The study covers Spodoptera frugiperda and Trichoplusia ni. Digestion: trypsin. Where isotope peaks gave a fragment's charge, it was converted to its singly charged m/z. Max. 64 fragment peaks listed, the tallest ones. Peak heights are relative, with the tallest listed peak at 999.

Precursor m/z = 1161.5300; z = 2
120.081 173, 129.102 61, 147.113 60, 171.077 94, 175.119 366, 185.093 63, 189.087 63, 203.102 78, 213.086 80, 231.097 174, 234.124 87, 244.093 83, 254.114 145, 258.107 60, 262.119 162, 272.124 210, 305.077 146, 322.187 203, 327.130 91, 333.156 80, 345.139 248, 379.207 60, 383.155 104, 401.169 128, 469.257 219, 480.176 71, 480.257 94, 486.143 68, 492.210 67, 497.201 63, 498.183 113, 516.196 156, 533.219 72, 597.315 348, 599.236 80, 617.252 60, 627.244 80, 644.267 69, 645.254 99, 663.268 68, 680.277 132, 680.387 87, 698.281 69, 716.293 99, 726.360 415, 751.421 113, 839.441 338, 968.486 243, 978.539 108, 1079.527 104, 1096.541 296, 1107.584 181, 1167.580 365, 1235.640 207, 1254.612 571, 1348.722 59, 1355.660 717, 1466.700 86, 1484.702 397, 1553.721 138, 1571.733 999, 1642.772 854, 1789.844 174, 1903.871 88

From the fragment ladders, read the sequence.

The precursor ion (m/z 1161.5300, charge 2+) has a neutral mass of 2321.045 Da.

The y ions, taken from the C-terminus, build up from water plus a proton (19.018):
y1 175.119: +156.101 = R
y2 322.187: +147.068 = F
y3 469.257: +147.070 = F
y4 597.315: +128.058 = Q
y5 726.360: +129.045 = E
y6 839.441: +113.081 = L/I
y7 968.486: +129.045 = E
y8 1096.541: +128.055 = Q
y9 1167.580: +71.039 = A
y10 1254.612: +87.032 = S
y11 1355.660: +101.048 = T
y12 1484.702: +129.042 = E
y13 1571.733: +87.031 = S
y14 1642.772: +71.039 = A
y15 1789.844: +147.072 = F
y16 1903.871: +114.027 = N
The last y ion falls 418.18 short of MH+, which corresponds to a gap, left open

b series from the N-terminal end, starting value H+ (1.007):
b2 189.087: +188.080 = a gap, perhaps G + M, or S + T
b ion 533.219: +344.132 = a gap, left open

b 189.087 plus y 1903.871 differs from the neutral mass plus two protons by 230.10 = a gap, perhaps E + T, or M + V

Result: (188.080 Da)(230.10 Da)NFASETSAQELEQFFR, incomplete where a mass is shown. Each L may be isoleucine.

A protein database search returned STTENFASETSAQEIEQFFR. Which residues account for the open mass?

188.080: ST, 188.080 by calculation
230.10: TE, 230.090 by calculation
The whole peptide comes to 2321.045 Da, against 2321.045 measured.

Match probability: 0.99
Interpreted peaks: 175.12 y1, 322.19 y2, 469.26 y3, 597.32 y4, 726.36 y5, 839.44 y6, 968.49 y7, 1096.54 y8, 1167.58 y9, 1254.61 y10, 1355.66 y11, 1484.70 y12, 1571.73 y13, 1642.77 y14, 1789.84 y15, 1903.87 y16, 189.09 b2, 533.22 b5, 1466.70 y12-H2O, 1553.72 y13-H2O, 171.08 b2-H2O, 272.12 b3-H2O, 401.17 b4-H2O, 516.20 b5-NH3, 663.27 b6-NH3, 185.09 internal TT-H2O, 203.10 internal TT, 213.09 internal TE-H2O, 231.10 internal TE, 234.12 internal NF-CO, 244.09 internal EN, 258.11 internal QE, 262.12 internal NF, 327.13 internal TEN-H2O, 333.16 internal NFA, 345.14 internal TEN, 492.21 internal TENF, 120.08 imm F